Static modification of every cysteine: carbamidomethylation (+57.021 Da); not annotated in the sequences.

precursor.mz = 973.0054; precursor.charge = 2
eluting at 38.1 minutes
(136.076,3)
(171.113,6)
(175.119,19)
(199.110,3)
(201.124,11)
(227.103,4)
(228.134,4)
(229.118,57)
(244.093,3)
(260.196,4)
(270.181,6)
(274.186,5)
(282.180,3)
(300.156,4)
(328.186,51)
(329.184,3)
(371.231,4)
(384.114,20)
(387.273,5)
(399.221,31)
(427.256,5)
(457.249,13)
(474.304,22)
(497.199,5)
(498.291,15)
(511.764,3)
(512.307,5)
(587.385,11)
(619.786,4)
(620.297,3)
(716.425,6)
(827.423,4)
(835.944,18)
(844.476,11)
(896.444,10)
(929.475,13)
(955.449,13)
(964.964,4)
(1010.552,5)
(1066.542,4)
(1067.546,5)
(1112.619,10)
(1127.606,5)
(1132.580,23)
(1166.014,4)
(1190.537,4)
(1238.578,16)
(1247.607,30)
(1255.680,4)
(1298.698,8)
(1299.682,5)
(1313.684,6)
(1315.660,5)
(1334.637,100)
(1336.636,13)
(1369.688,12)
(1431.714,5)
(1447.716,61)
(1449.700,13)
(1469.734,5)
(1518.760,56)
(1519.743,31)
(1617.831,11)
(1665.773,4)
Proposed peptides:
  VEVVALSDCQQELSLVR, 0.99
Chemical formula: C82H141N23O29S
Calculated monoisotopic mass: 1943.9986 Da
Error: -1.2 ppm
Explained intensity: 64%
Source protein: AP-4 complex accessory subunit Tepsin (TEPSIN, Q96N21)
Protein's organism: Homo sapiens
Assignments:
175.119 y1 +R
274.186 y2 +V
387.273 y3 +L
474.304 y4 +S
587.385 y5 +L
716.425 y6 +E
1132.580 y9 +CQQ
1247.607 y10 +D
1334.637 y11 +S
1447.716 y12 +L
1518.760 y13 +A
1617.831 y14 +V
229.118 b2 +VE
328.186 b3 +V
427.256 b4 +V
498.291 b5 +A
955.449 b9-H2O
201.124 a2
171.113 int VA
270.181 int VVA
371.231 int VALS
399.221 int EVVA

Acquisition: The origin of the sample is Homo sapiens. Experimental condition: run type: fraction series; strain: Hep3B; material: cells; health: hepatocellular carcinoma; method: Q Exactive, data-dependent LC-MS/MS; fraction: fraction 4. The spectra were recorded with HCD fragmentation.